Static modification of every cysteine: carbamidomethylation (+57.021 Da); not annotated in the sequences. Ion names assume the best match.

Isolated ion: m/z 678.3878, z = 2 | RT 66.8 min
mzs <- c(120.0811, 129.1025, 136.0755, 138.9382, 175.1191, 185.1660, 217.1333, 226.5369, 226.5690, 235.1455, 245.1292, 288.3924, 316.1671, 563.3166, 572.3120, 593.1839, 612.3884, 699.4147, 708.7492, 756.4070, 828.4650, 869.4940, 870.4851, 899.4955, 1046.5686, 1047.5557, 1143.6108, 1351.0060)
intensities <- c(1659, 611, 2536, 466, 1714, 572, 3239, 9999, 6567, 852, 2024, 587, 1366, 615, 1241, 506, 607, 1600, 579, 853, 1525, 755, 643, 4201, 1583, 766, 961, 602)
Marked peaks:
175.12: y1
612.39: y5
699.41: y6
828.47: y7
899.50: y8
1046.57: y9
1143.61: y10
572.31: y10++
563.32: y10-H2O++
185.17: a2
316.17: int. PFA
120.08: immonium F
Candidate peptides:
1. LVPFAESPVLQR (prob. 0.99)
Modifications: none; Monoisotopic mass: 1354.7609 Da; Mass error: +0.1 ppm; Intensity explained: 36%; Bond coverage: 7 of 11; Protein match: Fe2OG dioxygenase domain-containing protein (FOMPIDRAFT_1119271, S8FUY4); Position in protein: 300-311; Measured neutral mass: 1354.761 Da; Order taken from the database: L1-V2, P8-Q11

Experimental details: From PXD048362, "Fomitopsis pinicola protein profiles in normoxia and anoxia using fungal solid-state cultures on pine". The sample material stems from Fomitopsis pinicola. Proteolytic enzyme: trypsin. Instrument of acquisition: Orbitrap Exploris 480.